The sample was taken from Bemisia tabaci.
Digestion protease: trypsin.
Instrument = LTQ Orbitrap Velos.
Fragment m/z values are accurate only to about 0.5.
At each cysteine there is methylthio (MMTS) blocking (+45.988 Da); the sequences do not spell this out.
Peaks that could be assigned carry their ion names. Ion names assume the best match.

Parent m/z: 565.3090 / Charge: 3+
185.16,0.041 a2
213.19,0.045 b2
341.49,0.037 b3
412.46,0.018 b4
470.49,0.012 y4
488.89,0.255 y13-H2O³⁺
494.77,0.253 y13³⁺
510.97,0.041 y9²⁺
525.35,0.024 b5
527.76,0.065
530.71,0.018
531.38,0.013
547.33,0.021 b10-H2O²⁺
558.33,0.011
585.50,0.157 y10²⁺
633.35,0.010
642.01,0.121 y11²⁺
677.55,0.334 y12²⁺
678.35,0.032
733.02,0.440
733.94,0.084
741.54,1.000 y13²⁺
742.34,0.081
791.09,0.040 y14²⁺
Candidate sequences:
1. LVQALCNEHGIPLIK (prob. 99%)
Modifications: only the fixed ones
Chemical formula: C75H128N20O20S2
Theoretical neutral mass: 1692.9055 Da
Cleavages seen: 7 of 14
Protein match: 40S ribosomal protein S12 (BEMITA_LOCUS1958, A0A9P0EWS9)
Residues: 68-82
Protein's organism: Bemisia tabaci
Neutral mass: 1692.905 Da